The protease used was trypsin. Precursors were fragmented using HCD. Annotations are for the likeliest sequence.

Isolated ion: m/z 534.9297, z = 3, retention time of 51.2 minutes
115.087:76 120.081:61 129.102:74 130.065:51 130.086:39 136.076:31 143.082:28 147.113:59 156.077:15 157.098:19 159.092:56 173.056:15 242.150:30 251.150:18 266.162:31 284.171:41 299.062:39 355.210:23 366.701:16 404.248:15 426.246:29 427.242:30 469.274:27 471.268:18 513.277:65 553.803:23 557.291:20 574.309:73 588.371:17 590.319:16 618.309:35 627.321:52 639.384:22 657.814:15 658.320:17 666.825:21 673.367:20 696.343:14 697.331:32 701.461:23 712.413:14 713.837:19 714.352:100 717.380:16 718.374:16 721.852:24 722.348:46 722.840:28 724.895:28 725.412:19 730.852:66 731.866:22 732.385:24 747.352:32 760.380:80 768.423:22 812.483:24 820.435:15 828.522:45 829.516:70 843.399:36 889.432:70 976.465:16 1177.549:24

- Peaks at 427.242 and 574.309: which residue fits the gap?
  The residue matching the gap of 147.067 is phenylalanine (F), residue mass 147.068.

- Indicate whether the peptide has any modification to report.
  Yes, this peptide carries carbamylation on the N-terminus.

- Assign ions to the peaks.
    147.113 y1
  284.171 y2
  355.210 y3
  426.246 y4
  513.277 y5
  627.321 y6
  714.352 y7
  843.399 y8
  666.825 y11^2
  730.852 y12^2
  143.082 b1
  427.242 b3
  574.309 b4
  889.432 b6
  976.465 b7
  1177.549 b9
  129.102 y1-18
  130.086 y1-17
  266.162 y2-18
  696.343 y7-18
  697.331 y7-17
  657.814 y11-18^2
  721.852 y12-18^2
  722.348 y12-17^2
  115.087 a1
  120.081 immonium F
  159.092 immonium W
  658.320 y11-18^2 iso1

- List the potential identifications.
  [Carbamyl]-VQRFWESNSAAHK
Posterior probability: 99%

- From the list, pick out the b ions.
  b1, b3, b4, b6, b7 and b9.

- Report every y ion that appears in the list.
  y1, y2, y3, y4, y5, y6, y7, y8, y11 and y12.

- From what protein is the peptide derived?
  RRP12-like protein (RRP12, Q5JTH9), residues 110 to 122.